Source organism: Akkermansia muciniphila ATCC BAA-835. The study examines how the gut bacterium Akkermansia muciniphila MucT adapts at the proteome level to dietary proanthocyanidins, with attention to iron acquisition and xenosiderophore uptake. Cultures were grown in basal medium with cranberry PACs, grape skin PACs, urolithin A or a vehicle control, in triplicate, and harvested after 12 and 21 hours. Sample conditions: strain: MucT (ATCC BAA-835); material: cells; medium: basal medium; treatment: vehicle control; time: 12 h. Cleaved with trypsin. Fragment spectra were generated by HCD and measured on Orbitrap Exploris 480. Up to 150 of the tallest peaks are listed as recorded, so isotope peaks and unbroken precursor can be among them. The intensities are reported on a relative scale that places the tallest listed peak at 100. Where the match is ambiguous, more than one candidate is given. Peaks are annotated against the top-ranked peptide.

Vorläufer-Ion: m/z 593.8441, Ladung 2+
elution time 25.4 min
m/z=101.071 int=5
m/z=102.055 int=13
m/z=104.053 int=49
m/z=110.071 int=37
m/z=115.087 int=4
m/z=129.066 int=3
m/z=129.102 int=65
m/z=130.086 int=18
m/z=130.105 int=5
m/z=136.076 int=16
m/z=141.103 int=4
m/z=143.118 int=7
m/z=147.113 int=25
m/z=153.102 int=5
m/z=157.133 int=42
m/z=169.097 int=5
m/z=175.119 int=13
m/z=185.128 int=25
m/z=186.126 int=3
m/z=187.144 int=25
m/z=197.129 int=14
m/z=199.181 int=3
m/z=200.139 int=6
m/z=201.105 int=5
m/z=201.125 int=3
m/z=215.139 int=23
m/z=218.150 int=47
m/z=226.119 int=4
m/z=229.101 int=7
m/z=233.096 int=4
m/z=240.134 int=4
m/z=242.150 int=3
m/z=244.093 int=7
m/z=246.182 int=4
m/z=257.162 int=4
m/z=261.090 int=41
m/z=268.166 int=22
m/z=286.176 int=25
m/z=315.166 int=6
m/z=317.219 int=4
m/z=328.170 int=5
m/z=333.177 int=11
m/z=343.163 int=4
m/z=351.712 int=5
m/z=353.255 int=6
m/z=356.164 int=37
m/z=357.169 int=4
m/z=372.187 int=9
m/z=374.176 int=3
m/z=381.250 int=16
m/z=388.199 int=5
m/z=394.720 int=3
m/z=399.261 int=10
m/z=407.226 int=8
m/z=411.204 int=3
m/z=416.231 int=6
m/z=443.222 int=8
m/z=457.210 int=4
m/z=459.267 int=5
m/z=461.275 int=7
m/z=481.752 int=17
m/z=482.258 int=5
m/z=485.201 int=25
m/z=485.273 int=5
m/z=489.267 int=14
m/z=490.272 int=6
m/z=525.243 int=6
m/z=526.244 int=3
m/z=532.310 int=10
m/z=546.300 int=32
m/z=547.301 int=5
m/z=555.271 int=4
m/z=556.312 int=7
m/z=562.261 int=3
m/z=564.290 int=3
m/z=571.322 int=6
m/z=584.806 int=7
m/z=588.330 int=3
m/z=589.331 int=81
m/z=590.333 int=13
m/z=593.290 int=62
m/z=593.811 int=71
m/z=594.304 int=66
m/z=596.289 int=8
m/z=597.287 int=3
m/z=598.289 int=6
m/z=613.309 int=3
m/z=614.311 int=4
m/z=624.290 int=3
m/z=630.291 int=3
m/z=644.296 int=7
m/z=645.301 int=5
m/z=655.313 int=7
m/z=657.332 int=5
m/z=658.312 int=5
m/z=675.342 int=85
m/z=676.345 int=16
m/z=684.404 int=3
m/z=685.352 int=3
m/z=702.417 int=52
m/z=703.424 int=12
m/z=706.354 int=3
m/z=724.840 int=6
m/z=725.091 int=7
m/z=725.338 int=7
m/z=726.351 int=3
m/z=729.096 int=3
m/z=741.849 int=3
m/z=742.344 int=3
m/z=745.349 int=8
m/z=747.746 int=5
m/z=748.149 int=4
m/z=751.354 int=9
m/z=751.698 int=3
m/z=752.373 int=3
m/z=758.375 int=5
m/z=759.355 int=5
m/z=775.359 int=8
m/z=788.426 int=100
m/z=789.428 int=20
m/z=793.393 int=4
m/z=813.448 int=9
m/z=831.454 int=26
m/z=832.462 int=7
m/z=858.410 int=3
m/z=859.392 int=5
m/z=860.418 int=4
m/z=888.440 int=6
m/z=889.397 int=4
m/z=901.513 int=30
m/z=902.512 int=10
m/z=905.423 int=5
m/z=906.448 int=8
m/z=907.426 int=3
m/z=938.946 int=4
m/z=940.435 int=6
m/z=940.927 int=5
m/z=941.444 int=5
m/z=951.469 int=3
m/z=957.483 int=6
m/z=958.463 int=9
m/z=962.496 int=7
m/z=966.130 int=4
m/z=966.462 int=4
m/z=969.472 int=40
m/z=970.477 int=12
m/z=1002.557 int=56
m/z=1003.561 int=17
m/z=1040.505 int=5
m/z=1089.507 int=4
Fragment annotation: 175.12 = y1 +R, 459.27 = y4 +NAV, 546.30 = y5 +S, 675.34 = y6 +E, 788.43 = y7 +I, 394.72 = y7++, 901.51 = y8 +L, 1002.56 = y9 +T, 185.13 = b2 +AI, 286.18 = b3 +T, 399.26 = b4 +L, 257.16 = y2-NH3, 657.33 = y6-H2O, 658.31 = y6-NH3, 268.17 = b3-H2O, 381.25 = b4-H2O, 157.13 = a2, 372.19 = int(SNAV), 102.06 = imm(E), 547.30 = y5 iso1, 676.35 = y6 iso1, 789.43 = y7 iso1, 902.51 = y8 iso1, 1003.56 = y9 iso1
Suggested sequence: AITLIESNAVR - 0.99
Modified residues: none | Theoretical neutral mass: 1185.6717 Da | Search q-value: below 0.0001 | Organism: Akkermansia muciniphila | Residues whose order the peaks leave open: A1-I2, N8-V10